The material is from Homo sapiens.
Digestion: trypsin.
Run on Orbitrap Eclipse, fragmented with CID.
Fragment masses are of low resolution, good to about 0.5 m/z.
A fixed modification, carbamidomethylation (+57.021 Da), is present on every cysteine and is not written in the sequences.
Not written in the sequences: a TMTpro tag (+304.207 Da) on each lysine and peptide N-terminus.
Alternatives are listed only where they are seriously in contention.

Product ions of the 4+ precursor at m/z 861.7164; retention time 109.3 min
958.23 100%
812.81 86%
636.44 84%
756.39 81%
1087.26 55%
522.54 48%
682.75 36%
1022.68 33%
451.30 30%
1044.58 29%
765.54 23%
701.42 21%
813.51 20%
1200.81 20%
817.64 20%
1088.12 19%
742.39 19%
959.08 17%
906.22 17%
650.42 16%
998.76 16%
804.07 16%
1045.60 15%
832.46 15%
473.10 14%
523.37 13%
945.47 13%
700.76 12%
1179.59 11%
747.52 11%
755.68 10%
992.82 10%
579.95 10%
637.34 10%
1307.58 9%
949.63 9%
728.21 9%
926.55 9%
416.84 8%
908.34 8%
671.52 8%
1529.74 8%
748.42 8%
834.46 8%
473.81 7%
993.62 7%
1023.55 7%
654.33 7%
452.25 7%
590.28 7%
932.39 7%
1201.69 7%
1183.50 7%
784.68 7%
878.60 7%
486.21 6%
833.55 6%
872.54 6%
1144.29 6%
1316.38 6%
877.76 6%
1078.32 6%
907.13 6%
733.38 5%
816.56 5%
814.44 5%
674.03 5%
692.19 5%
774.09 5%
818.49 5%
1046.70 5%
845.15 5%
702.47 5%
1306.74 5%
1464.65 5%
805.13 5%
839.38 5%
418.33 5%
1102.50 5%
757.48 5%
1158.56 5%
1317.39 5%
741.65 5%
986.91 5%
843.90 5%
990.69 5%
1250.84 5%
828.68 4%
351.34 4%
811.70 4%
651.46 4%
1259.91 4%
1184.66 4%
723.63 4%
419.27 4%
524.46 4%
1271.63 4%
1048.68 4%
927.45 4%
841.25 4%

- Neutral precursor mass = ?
  Take the m/z, subtract 1.00728, multiply what remains by 4, and you get 3442.836 Da.

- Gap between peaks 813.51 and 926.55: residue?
  Peak-to-peak difference 113.04; matches leucine or isoleucine (L/I), residue mass 113.08.

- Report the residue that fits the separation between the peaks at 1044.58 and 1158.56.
  The peaks are 113.98 apart, matching asparagine (N) with residue mass 114.04.

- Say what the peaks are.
  416.84 is b5²⁺, 451.30 is y1, 452.25 is y1 M+1, 522.54 is y2, 523.37 is y2 M+1, 579.95 is b8²⁺, 636.44 is b9²⁺, 650.42 is y3, 651.46 is y3 M+1, 701.42 is b4, 702.47 is b4 M+1, 813.51 is y4, 817.64 is y11²⁺, 832.46 is b5, 833.55 is b5 M+1, 906.22 is b14²⁺, 926.55 is y5, 945.47 is b6, 958.23 is y14²⁺, 1022.68 is y15²⁺, 1044.58 is b7, 1045.60 is b7 M+1, 1087.26 is y16²⁺, 1158.56 is b8, 1200.81 is y18²⁺, 1306.74 is y20²⁺, 1316.38 is b21²⁺, 1529.74 is b11

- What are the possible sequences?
  1) NPNAMLVNLEEPLASTYQDILYQAK (prob. 99%)